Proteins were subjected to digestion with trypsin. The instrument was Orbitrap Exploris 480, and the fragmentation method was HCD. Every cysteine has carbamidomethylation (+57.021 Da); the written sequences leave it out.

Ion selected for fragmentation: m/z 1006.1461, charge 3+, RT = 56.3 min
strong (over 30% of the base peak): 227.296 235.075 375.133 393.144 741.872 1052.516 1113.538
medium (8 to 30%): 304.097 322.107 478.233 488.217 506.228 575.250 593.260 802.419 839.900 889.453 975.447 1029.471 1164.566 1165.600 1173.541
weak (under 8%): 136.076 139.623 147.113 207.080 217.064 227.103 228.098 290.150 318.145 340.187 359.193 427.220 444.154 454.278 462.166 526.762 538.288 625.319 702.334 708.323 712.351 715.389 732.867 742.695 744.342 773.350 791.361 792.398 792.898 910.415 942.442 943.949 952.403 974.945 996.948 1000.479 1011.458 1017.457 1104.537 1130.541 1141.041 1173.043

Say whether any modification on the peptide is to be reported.
Yes. Reportable: oxidation on M1.

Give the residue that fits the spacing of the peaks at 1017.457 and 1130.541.
A gap of 113.084 fits leucine or isoleucine (L/I), residue mass 113.084.

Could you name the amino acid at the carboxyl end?
Lysine (K).

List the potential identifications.
M(+15.99)SSAISPTPEISSETPGYIYSSNFHAVK
Match confidence: 0.99

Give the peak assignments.
136.076 immonium Y
147.113 y1
207.080 a2
217.064 b2-H2O
227.103 PE internal
235.075 b2
304.097 b3-H2O
318.145 PGY internal
322.107 b3
340.187 PEI internal
359.193 SSAI internal
375.133 b4-H2O
393.144 b4
427.220 PEIS internal
454.278 y4
478.233 a5
488.217 b5-H2O
506.228 b5
526.762 y9++
538.288 PTPEI internal
575.250 b6-H2O
593.260 b6
625.319 PTPEIS internal
715.389 y6
732.867 y13-H2O++
741.872 y13++
773.350 b8-H2O
791.361 b8
792.398 y14++
792.898 y14++ 13C
802.419 y7
889.453 y8
943.949 y17++
1017.457 b10
1052.516 y9
1104.537 y20-H2O++
1113.538 y20++
1130.541 b11
1165.600 y10

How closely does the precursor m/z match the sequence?
theoretical_mz=1006.1463; error=-0.2 ppm.

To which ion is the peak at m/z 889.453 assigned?
The annotation at m/z 889.453 is y8, which stands for the last 8 residues (SSNFHAVK), charge 1+.